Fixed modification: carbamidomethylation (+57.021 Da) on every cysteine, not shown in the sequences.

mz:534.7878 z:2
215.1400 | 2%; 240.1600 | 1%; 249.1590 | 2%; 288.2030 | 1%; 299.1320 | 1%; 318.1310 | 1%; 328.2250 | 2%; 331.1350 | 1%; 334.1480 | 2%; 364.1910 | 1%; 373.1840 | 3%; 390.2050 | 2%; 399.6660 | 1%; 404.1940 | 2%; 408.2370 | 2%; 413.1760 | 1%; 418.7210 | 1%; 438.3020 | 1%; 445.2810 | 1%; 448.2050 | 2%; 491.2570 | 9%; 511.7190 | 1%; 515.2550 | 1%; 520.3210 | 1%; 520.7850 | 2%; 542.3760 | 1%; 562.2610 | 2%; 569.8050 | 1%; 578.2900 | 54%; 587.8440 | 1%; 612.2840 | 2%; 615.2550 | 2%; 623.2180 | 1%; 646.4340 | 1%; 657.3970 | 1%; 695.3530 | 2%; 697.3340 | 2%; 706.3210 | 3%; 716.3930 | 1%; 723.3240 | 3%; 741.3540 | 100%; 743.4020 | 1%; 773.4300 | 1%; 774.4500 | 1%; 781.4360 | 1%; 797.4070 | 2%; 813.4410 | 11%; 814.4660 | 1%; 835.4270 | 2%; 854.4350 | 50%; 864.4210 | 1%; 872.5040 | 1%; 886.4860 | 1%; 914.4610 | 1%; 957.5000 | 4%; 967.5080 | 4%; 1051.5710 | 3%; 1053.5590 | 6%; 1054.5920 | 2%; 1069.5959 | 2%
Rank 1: TLIYSTNTR
Est. probability: 99%
Modifications: none | Molecular formula: C46H77N13O16 | Share of listed intensity explained: 71% | Backbone bonds with an ion: 6 of 8 | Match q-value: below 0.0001
Fragment assignments:
y6	741.3540
y5	578.2900
y7	854.4350
y4	491.2570
y8	967.5080
y3-NH3	373.1840
b2	215.1400
b3	328.2250
y3	390.2050
y7-H2O 2+	418.7210

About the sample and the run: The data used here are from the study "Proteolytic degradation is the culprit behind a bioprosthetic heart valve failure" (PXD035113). Sample: Homo sapiens. The digesting enzyme was trypsin. The instrument used was maXis.